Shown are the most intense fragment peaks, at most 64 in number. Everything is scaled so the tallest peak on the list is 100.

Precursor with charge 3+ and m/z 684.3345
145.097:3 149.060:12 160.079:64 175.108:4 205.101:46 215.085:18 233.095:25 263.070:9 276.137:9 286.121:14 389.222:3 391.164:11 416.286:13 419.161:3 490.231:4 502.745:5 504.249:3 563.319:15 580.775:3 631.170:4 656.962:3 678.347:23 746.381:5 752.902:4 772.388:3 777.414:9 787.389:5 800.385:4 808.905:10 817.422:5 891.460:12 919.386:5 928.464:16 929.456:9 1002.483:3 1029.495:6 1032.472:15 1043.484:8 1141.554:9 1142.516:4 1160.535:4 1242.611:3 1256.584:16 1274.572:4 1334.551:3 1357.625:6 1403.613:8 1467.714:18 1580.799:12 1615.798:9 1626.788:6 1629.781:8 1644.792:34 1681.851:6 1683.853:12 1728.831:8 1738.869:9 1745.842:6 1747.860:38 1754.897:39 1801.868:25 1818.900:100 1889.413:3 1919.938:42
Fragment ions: y2 +GV (175.108), y4 +KI (416.286), y5 +M[+15.9949] (563.319), y6 +D (678.347), y7 +V (777.414), y8 +N (891.460), y15 (1747.860), y16 +A (1818.900), y17 +T (1919.938), b2 +MT (233.095), b4 +AD (419.161), b8 (919.386), b9 +L (1032.472), b10 +Q (1160.535), b10++ (580.775), b11 +N (1274.572), y9-NH3 (1002.483), y14-NH3 (1615.798), y15-CH4SO (1683.853), y16-CH4SO (1754.897), y16-NH3 (1801.868), b2-H2O (215.085), b3-H2O (286.121), b10-H2O (1142.516), b11-H2O (1256.584), a2 (205.101), a3 (276.137), a4 (391.164), internal-DM[+15.9949] (263.070), internal-M[+15.9949]KI (389.222), internal-VDM[+15.9949]K (490.231), internal-DM[+15.9949]KI (504.249)
Peptide: MTADETRNLQNVDM[+15.9949]KIGV [confident]
Elemental formula: C83H143N25O31S2
Monoisotopic mass: 2049.9823 Da
Precursor mass error: -0.3 ppm
Matched intensity: 64%
Bonds covered: 12 of 17
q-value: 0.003
Protein's organism: Homo sapiens

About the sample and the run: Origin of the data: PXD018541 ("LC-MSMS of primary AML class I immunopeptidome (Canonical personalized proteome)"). The sample was taken from Homo sapiens. The sample: material: leukemic blasts; clinical group: acute myeloid leukemia; extract: MHC class I peptides. Digestion protocol: none (no protease). The instrument used was Q Exactive HF.